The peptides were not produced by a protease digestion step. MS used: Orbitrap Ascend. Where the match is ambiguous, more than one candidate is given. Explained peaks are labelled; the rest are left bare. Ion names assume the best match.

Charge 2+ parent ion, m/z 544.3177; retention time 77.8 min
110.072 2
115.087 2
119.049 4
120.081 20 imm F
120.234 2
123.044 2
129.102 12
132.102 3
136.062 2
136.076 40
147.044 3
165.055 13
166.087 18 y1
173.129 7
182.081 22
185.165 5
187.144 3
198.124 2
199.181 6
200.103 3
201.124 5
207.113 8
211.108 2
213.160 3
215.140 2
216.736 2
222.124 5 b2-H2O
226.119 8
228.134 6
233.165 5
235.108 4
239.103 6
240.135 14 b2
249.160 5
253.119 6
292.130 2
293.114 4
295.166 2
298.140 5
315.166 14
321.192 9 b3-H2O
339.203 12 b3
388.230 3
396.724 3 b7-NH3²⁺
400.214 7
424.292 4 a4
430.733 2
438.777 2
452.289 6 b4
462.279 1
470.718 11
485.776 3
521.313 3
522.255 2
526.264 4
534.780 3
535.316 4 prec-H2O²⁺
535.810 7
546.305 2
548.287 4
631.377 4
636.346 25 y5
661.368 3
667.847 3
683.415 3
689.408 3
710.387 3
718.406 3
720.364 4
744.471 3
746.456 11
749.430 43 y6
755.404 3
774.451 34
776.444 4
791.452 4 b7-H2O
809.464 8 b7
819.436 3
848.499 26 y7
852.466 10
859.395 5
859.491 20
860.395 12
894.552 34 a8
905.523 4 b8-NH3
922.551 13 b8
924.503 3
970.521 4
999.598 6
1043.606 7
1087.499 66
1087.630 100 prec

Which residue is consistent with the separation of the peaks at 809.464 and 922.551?
Taking the difference yields 113.087, in agreement with leucine or isoleucine (L/I), residue mass 113.084.

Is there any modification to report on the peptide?
Yes, it carries cyclisation to pyroglutamate on the N-terminus.

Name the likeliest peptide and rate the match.
1. [Gln->pyro-Glu]-QKVLNRSLF | almost certain, 99%

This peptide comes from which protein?
Dual oxidase 1 (DUOX1, Q9NRD9), residues 1476 to 1484 (other genes whose proteins hold it: 1).

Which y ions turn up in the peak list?
y1, y5, y6 and y7.

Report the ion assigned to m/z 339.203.
m/z: 339.203 | Ion: b3 | Description: the first 3 residues (QKV), charge 1+

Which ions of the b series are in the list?
b2, b3, b4, b7 and b8.